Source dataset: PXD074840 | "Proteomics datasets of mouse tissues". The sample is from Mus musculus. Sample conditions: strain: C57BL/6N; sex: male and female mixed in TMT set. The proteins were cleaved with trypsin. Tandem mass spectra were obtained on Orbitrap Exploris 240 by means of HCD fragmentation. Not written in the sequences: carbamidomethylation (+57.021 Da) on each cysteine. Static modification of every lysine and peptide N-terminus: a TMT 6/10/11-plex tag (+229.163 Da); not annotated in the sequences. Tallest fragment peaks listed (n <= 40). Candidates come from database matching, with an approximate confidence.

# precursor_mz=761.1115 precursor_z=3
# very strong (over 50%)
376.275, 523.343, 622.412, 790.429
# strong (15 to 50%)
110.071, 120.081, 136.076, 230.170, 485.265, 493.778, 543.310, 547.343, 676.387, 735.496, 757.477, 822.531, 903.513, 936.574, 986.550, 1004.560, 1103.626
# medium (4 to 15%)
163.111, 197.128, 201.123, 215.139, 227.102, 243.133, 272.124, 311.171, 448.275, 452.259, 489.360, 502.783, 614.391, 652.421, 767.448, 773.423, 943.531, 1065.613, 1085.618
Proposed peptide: AFVENITVLENSLVFK [0.99]
Mods: only the fixed ones | Formula: C101[13C]8H175N21[15N]2O29 | Precursor mass error: -0.4 ppm | Intensity explained: 71% | Bond coverage: 14 of 15 | Order not fixed by the main ion series: A1-F2
Interpreted peaks: 376.275 y1, 523.343 y2, 622.412 y3, 735.496 y4, 822.531 y5, 936.574 y6, 1065.613 y7, 448.275 b2, 547.343 b3, 676.387 b4, 790.429 b5, 903.513 b6, 1004.560 b7, 1103.626 b8, 986.550 b7-H2O, 1085.618 b8-H2O, 197.128 internal IT-H2O, 201.123 internal TV, 215.139 internal IT, 243.133 internal LE, 120.081 F immonium, 230.170 whole tag